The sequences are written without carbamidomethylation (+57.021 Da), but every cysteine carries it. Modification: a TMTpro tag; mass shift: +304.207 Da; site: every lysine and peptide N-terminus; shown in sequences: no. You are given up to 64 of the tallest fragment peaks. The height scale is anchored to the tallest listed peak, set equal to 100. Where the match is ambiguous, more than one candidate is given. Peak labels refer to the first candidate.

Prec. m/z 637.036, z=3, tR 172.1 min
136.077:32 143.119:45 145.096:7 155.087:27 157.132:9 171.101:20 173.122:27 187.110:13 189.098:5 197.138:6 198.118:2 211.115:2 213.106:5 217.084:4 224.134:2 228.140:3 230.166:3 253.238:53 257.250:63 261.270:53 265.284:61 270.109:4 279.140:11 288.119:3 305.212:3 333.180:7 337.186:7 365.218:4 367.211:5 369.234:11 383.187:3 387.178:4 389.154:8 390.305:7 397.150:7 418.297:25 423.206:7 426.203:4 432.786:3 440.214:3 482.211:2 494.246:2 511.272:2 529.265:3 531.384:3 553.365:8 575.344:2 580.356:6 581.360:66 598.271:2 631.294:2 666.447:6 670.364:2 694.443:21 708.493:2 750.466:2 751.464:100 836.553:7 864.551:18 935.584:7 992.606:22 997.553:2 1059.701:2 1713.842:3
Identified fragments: 751.464 b4, 581.360 b2, 136.077 Y immonium, 418.297 b1, 992.606 b7, 694.443 b3, 864.551 b5, 553.365 a2, 935.584 b6, 390.305 a1, 836.553 a5, 666.447 a3, 270.109 int(ATD-H2O), 305.212 tag ion, 288.119 int(ATD)
Peptide matches:
#1 LYIGLAGLATDVQTVA | probable
Mods: only the fixed ones
Formula: C81[13C]7H146N18[15N]2O26
Calculated monoisotopic mass: 1908.0893 Da
Matched intensity: 38%
Cleavages seen: 7 of 15
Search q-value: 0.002
Neutral mass: 1908.086 Da
Order not shown by the fragments: L8-A16

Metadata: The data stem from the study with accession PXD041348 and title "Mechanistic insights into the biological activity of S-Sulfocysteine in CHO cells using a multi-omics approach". Source species: Cricetulus griseus. Recorded for this sample: run type: fraction series; strain: CHO-K1 GS; material: cells; extract: tryptic peptides, high pH reversed-phase fraction; fraction: fraction 3. Protein digestion was performed with trypsin. The instrument used was timsTOF Pro.